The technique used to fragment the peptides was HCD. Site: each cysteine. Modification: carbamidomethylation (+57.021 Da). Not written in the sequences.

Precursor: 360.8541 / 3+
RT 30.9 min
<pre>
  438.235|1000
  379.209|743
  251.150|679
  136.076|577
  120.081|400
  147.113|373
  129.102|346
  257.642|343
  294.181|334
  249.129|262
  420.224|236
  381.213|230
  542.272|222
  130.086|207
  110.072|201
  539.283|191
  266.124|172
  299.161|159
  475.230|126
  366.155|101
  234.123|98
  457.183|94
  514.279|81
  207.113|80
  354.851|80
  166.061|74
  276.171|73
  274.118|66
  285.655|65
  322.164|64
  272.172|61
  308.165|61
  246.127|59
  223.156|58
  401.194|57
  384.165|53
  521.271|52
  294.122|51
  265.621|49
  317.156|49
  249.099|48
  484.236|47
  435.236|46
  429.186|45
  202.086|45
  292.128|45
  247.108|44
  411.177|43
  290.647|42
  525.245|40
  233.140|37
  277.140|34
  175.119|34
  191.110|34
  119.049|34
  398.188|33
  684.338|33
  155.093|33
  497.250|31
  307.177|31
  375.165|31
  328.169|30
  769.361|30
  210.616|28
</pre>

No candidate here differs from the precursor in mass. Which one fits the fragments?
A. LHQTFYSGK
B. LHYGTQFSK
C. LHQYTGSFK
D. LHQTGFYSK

C, peptide LHQYTGSFK.

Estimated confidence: secure, 99%
Annotated peaks:
147.113 → y1 +K
294.181 → y2 +F
381.213 → y3 +S
191.110 → y3++
438.235 → y4 +G
539.283 → y5 +T
484.236 → y8++ +HQY
251.150 → b2 +LH
379.209 → b3 +Q
542.272 → b4 +Y
322.164 → b5++ +T
129.102 → y1-H2O
130.086 → y1-NH3
276.171 → y2-H2O
420.224 → y4-H2O
210.616 → y4-H2O++
521.271 → y5-H2O
684.338 → y6-H2O
475.230 → y8-H2O++
233.140 → b2-H2O
525.245 → b4-NH3
769.361 → b7-H2O
223.156 → a2
514.279 → a4
354.851 → p-H2O+++
266.124 → HQ internal
292.128 → QY internal
429.186 → HQY internal
110.072 → imm H
120.081 → imm F
136.076 → imm Y